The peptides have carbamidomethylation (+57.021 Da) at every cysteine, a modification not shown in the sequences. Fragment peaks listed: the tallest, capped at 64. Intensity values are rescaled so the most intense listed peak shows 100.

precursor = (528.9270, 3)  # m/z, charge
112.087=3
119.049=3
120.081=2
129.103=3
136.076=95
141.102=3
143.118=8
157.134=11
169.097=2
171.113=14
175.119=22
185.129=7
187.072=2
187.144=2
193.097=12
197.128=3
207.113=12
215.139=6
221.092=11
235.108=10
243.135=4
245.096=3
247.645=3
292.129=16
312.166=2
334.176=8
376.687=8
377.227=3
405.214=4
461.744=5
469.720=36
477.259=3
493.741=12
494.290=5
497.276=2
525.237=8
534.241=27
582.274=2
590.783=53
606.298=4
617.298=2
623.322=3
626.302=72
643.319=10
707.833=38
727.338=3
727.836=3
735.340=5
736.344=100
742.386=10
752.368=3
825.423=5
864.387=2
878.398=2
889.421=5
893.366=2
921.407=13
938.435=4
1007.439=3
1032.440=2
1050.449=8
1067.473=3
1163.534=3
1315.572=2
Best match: LGYALEGEEEYRR
How sure: 99%
Other contenders: nothing close
Mods: none | Molecular formula: C69H105N19O24 | Theoretical neutral mass: 1583.7580 Da | Mass error: +0.7 ppm | Share of listed intensity explained: 88% | Bonds covered: 10 of 12 | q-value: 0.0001 | Observed mass: 1583.759 Da
Fragment annotation:
imm(R-17): 112.087
imm(Y): 136.076
a2: 143.118
AL-28 internal: 157.134
b2: 171.113
y1: 175.119
AL internal: 185.129
EG internal: 187.072
GY-28 internal: 193.097
YA-28 internal: 207.113
LE-28 internal: 215.139
GY internal: 221.092
YA internal: 235.108
LE internal: 243.135
y3^2: 247.645
GYA internal: 292.129
y4^2: 312.166
b3: 334.176
y5^2: 376.687
b4: 405.214
y7^2: 469.720
y3-17: 477.259
y8-18^2: 525.237
y8^2: 534.241
y9-17^2: 582.274
y9^2: 590.783
y4-17: 606.298
y10-18^2: 617.298
y4: 623.322
y10^2: 626.302
y11^2: 707.833
y12-18^2: 727.338
y12-17^2: 727.836
y5-17: 735.340
y12^2: 736.344
y5: 752.368
y6-17: 864.387
y7-17: 921.407
y7: 938.435
y8-17: 1050.449
y8: 1067.473
y9-17: 1163.534

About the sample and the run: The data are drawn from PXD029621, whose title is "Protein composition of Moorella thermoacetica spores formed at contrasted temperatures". The origin of the sample is Moorella thermoacetica ATCC 39073. Conditions of this sample: strain: ATCC 39073; material: spores; treatment: sporulation at 55 °C; medium: meat liver agar; extract: total spore protein extract. The sample was digested using trypsin. MS2 spectra: HCD, acquired on Exactive Plus.